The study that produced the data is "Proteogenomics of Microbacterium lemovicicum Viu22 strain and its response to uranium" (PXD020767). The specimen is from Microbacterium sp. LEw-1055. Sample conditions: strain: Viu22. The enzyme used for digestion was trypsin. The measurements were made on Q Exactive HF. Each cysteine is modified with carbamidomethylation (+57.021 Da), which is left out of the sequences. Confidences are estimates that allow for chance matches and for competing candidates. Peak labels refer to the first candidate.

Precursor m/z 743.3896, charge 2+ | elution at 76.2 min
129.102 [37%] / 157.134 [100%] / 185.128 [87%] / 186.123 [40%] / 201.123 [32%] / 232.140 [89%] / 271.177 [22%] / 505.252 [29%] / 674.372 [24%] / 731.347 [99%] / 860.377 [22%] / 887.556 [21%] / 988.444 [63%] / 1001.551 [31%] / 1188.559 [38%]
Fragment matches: y4 505.252 | y6 731.347 | y8 988.444 | y10 1188.559 | b2 185.128 | a2 157.134 | internal-LS 201.123
Best candidate: AILSLQEPEAMQR - near certain
PTMs: none
Elemental formula: C63H108N18O21S
Theoretical neutral mass: 1484.7657 Da
Mass error: -0.7 ppm
Backbone bonds with an ion: 5 of 12
Measured neutral mass: 1484.765 Da